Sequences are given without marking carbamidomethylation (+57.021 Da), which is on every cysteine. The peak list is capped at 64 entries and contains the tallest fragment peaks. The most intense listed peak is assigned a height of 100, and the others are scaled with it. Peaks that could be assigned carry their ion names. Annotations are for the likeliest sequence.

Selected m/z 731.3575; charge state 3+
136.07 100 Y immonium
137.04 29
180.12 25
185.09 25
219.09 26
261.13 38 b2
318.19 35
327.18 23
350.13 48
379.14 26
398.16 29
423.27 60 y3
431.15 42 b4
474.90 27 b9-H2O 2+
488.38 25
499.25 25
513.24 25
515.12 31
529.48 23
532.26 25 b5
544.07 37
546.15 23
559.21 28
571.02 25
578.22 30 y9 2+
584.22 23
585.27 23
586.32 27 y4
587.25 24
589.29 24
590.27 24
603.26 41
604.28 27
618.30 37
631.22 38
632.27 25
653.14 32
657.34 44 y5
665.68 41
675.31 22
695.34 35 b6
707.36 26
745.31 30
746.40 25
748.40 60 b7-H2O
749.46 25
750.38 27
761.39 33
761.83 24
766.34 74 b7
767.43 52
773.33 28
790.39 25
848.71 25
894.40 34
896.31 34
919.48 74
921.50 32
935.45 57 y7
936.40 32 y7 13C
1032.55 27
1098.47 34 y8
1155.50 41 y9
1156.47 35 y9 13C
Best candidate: IM(ox)IGTYALSAGYYDAYYLK
Probability correct: 0.99
Next best: none found
PTMs: oxidation on M2
Formula: C104H150N20O30S
Precursor mass error: -1.9 ppm
Matched intensity: 35%
Bonds covered: 11 of 18
Measured neutral mass: 2191.051 Da
Order taken from the database: I1-M2, I3-G4, L8-A10, Y13-D14, Y17-K19

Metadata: The sample originates from Trichodesmium erythraeum IMS101. Protease used: trypsin. The instrument was Orbitrap Fusion. MS2 resolution: low (0.5 m/z tolerance).